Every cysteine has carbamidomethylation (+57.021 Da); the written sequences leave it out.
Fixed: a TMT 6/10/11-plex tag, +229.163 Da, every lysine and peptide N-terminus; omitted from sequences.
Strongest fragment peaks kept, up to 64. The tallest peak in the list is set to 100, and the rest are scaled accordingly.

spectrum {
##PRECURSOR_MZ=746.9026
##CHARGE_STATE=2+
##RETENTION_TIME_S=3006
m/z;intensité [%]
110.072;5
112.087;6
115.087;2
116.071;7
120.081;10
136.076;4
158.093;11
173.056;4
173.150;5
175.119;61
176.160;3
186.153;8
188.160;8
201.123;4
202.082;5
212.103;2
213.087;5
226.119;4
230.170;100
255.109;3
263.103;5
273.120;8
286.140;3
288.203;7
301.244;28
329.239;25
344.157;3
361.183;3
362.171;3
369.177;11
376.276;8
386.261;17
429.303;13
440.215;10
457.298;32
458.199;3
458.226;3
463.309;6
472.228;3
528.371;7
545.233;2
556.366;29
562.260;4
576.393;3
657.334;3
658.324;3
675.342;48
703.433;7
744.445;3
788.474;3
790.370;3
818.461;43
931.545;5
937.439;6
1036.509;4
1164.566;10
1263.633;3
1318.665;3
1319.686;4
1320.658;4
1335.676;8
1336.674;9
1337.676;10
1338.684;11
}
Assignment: VGAVFDISNADR (99%)
Mods: only the fixed ones
Error: +1.5 ppm
Matched intensity: 75%
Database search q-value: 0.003
Protein: Creatine kinase M-type (Ckm, P07310)
Organism: Mus musculus
Neutral mass: 1491.791 Da
Termini: one end was not made by the enzyme
Stretches of unproven order: S8-N9, A10-D11
Annotated peaks:
  230.170 whole tag
  175.119 y(1)
  675.342 y(6)
  818.461 b(6)
  457.298 b(3)
  556.366 b(4)
  301.244 a(1)
  329.239 b(1)
  386.261 b(2)
  429.303 a(3)
  158.093 y(1)-17
  1164.566 y(11)
  120.081 Imm-F
  273.120 y(2)-17
  703.433 b(5)
  528.371 a(4)
  937.439 y(8)
  112.087 Imm-R-17
  263.103 int(FD)
  931.545 b(7)
  202.082 int(SN)
  562.260 y(5)
  201.123 int(IS)
  1036.509 y(9)
  344.157 y(3)-17
  657.334 y(6)-18
  790.370 y(7)
  458.199 y(4)-17
  361.183 y(3)
  362.171 int(VFD)
  545.233 y(5)-17

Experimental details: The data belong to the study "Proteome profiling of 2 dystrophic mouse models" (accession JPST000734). This sample is of Mus musculus origin. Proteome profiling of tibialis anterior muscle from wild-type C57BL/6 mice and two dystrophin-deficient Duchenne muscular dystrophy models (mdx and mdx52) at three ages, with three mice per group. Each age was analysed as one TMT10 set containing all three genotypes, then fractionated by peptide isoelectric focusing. The sample: strain: C57BL/6 background; material: tibialis anterior muscle; health: mixed: healthy and Duchenne muscular dystrophy models; time: 16 weeks of age; multiplexed genotypes: wild type, mdx, mdx52 (3 mice each); fraction: IEF fraction 26. Digestion was done with trypsin. The instrument was Q Exactive, and the fragmentation method was HCD.